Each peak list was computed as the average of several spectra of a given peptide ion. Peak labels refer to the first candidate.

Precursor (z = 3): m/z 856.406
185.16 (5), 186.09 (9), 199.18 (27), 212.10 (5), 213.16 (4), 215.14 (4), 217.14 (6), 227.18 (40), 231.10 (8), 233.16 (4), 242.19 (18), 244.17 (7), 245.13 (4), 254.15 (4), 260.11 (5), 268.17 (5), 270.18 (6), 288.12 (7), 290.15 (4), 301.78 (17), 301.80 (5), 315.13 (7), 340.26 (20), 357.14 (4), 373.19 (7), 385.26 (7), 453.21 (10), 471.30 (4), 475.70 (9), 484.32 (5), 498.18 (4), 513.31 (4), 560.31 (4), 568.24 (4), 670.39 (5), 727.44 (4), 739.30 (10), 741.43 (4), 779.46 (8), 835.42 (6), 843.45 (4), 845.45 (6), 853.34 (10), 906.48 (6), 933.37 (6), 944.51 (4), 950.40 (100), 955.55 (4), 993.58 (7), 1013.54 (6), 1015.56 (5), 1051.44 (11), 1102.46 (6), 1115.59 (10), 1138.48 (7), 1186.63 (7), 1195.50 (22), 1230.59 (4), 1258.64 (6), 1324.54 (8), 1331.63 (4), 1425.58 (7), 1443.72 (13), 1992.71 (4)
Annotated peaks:
290.15 → y2 +DR
453.21 → y3 +Y
568.24 → y4 +D
739.30 → y6 +GN
853.34 → y7 +N
950.40 → y8 +P
475.70 → y8^2
1051.44 → y9 +T
1138.48 → y10 +S
1195.50 → y11 +G
1324.54 → y12 +E
1425.58 → y13 +T
227.18 → b2 +II
340.26 → b3 +L
933.37 → y8-17
199.18 → a2
186.09 → internal AN
212.10 → internal PN
215.14 → internal LT
231.10 → internal TE
288.12 → internal TEG
Potential peptides:
1) IILM(+15.99)QAANTGLTEGSTPNGNDYDR [99%]
Monoisotopic mass: 2566.1969 Da
Residues whose order the peaks leave open: M4-L11, G19-N20, D23-R24

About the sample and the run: The sample was obtained from Escherichia coli. Fragmentation technique: HCD.